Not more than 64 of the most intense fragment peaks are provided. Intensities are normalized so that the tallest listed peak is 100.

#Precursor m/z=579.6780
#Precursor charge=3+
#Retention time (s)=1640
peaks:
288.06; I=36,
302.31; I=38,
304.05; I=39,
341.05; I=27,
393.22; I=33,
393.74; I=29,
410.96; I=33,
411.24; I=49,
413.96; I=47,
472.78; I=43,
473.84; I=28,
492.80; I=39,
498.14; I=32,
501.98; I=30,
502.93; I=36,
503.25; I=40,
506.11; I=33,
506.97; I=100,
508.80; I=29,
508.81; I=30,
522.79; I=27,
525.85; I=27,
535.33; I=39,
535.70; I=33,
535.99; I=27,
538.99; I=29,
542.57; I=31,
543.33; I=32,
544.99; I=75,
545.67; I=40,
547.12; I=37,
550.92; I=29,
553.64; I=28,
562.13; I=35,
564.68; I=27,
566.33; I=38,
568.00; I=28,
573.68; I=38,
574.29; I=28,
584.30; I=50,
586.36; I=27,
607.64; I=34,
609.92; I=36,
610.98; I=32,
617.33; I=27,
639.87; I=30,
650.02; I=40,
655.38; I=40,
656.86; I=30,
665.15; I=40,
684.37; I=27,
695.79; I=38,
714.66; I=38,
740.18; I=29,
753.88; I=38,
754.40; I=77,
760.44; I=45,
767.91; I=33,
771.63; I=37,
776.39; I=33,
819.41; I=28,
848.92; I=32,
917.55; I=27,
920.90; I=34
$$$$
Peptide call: AHKLRVDPVNFKLLS (low, 60%)
Marked peaks: 508.80 = b9^2+, 566.33 = y10^2+, 573.68 = p-18^3+, 917.55 = b8

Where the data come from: Sample from Mus musculus. The sample: material: kidney; extract: endogenous peptide extract. Measurement was carried out with no protease digestion. Acquired on timsTOF HT.